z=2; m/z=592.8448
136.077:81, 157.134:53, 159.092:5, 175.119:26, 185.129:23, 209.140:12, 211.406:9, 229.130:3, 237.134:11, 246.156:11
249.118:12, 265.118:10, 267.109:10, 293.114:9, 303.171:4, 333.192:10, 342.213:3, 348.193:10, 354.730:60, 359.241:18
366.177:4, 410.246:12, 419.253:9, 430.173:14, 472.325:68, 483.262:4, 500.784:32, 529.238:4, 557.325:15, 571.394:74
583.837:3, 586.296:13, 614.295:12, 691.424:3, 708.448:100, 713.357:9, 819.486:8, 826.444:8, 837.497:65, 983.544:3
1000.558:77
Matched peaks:
175.12  y1
246.16  y2
359.24  y3
472.33  y4
571.39  y5
708.45  y6
354.73  y6++
837.50  y7
419.25  y7++
1000.56  y8
500.78  y8++
557.33  y9++
185.13  b2
348.19  b3
614.30  b5
713.36  b6
826.44  b7
229.13  y2-NH3
342.21  y3-NH3
691.42  y6-NH3
819.49  y7-H2O
410.25  y7-H2O++
157.13  a2
586.30  a5
583.84  p-H2O++
209.14  internal HV-CO
237.13  internal HV
265.12  internal YE-CO
267.11  internal EH
293.11  internal YE
366.18  internal EHV
430.17  internal YEH
529.24  internal YEHV
136.08  immonium Y
Candidate: ALYEHVLLAR (high)
Formula: C55H89N15O14
Mass error: +3.1 ppm
Explained intensity: 95%
From protein: Small ribosomal subunit protein bS6 (rpsF, Q57ER2)
Protein positions: 2-11
Protein's organism: Brucella abortus
Measured neutral mass: 1183.675 Da
Order not shown by the fragments: none

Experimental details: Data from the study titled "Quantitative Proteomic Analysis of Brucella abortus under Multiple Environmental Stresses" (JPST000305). Sample species: Brucella abortus. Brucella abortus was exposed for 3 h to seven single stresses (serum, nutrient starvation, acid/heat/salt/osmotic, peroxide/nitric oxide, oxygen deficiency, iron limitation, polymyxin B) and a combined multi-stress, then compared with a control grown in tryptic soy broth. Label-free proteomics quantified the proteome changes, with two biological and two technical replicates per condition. Conditions of this sample: strain: 104-M; material: cells. The enzyme used for digestion was trypsin. The experiment used Q Exactive as its mass spectrometer.